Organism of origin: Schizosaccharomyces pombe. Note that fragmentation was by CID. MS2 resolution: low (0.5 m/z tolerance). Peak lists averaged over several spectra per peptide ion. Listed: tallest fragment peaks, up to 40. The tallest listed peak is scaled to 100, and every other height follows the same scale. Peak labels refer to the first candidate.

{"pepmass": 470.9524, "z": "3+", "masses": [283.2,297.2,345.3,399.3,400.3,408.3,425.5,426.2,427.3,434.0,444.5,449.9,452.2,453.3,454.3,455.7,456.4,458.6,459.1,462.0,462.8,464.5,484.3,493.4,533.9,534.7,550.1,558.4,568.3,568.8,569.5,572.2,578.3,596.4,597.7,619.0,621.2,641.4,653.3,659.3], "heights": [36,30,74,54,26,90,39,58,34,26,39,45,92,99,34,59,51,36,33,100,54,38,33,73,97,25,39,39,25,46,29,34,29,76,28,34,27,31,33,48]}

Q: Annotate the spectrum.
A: y3 (345.3), y4 (444.5), y5 (558.4), y6 (659.3), y10++ (493.4), y11++ (550.1), b7 (596.4), b11++ (484.3), b12++ (533.9), b13++ (569.5), b14++ (619.0), y12-H2O++ (597.7)

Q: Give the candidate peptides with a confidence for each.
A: AGALLGIGVTNVAVR
Confidence in the match: confident
Competing matches: none

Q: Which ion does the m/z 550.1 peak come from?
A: m/z 550.1 is assigned as y11++, that is, the last 11 residues (LGIGVTNVAVR), charge 2+.

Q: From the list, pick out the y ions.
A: y3, y4, y5, y6, y10 and y11.